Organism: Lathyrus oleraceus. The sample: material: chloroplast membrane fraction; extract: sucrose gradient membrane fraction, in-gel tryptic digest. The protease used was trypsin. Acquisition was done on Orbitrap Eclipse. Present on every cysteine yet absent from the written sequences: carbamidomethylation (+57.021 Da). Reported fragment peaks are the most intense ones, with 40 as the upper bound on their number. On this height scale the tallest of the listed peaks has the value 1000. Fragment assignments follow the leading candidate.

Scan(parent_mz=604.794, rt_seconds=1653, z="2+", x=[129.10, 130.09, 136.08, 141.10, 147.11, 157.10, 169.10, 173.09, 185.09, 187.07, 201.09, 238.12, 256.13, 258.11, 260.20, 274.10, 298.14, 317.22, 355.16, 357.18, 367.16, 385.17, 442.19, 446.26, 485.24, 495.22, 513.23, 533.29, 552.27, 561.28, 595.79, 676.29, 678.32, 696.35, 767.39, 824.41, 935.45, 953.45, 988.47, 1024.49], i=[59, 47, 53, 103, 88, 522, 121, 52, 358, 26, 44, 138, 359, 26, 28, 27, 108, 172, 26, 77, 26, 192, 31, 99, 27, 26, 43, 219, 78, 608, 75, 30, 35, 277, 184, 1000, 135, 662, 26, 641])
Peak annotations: 147.11: y1 +K, 260.20: y2 +L, 317.22: y3 +G, 446.26: y4 +E, 533.29: y5 +S, 696.35: y6 +Y, 767.39: y7 +A, 824.41: y8 +G, 953.45: y9 +E, 1024.49: y10 +A, 561.28: y11++ +P, 185.09: b2 +SP, 256.13: b3 +A, 385.17: b4 +E, 442.19: b5 +G, 513.23: b6 +A, 129.10: y1-H2O, 130.09: y1-NH3, 935.45: y9-H2O, 552.27: y11-H2O++, 238.12: b3-H2O, 367.16: b4-H2O, 495.22: b6-H2O, 157.10: a2, 357.18: a4, 485.24: a6, 595.79: p-H2O++, 141.10: PA-CO internal, 169.10: PA internal, 173.09: AE-CO internal, 187.07: EG internal, 201.09: AE internal, 258.11: AEG internal, 274.10: SEG internal, 298.14: PAE internal, 355.16: PAEG internal, 136.08: immonium Y
Peptide: SPAEGAYSEGLK 99%
Calculated mass: 1207.5721 Da; Matched intensity: 99%; Protein: Rieske domain-containing protein (KIW84_025467, A0A9D5BDL3); Taxon: Pisum sativum; Residues the ladder does not order: none